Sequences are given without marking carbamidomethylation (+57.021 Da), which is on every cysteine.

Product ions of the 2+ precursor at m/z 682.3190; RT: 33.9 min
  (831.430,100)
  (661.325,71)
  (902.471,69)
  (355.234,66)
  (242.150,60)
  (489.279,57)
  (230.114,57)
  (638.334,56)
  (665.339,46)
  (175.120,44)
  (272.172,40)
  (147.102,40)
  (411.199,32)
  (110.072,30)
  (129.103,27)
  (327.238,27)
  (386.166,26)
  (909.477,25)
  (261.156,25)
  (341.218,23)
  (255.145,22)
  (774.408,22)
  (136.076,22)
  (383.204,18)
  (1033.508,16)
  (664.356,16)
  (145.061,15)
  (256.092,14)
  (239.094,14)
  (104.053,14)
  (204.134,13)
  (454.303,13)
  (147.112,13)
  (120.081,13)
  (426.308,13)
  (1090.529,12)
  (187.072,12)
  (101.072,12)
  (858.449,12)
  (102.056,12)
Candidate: GSEGMAGIGDSGAVR
Confidence: 99%
Modifications: none | Calculated monoisotopic mass: 1362.6198 Da | Precursor error: +2.7 ppm | Share of listed intensity explained: 41% | Bonds covered: 9 of 14 | Protein match: Cyclic nucleotide-binding domain-containing protein (CHLRE_02g093850v5, A0A2K3E1G8) | Position in protein: 1650-1664 | Observed mass: 1362.623 Da | Order not fixed by the main ion series: G1-S2, G9-D10, S11-V14
Labelled peaks:
- y1, 175.120
- y5, 489.279
- y7, 661.325
- y8, 774.408
- y9, 831.430
- y10, 902.471
- y11, 1033.508
- y12, 1090.529
- b2, 145.061
- b3-H2O, 256.092
- internal AGI, 242.150
- imm E, 102.056
- imm M, 104.053

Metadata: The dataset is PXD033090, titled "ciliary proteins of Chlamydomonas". Material from Chlamydomonas reinhardtii was analysed. The sample was digested using trypsin. Run on Q Exactive HF, fragmented with HCD.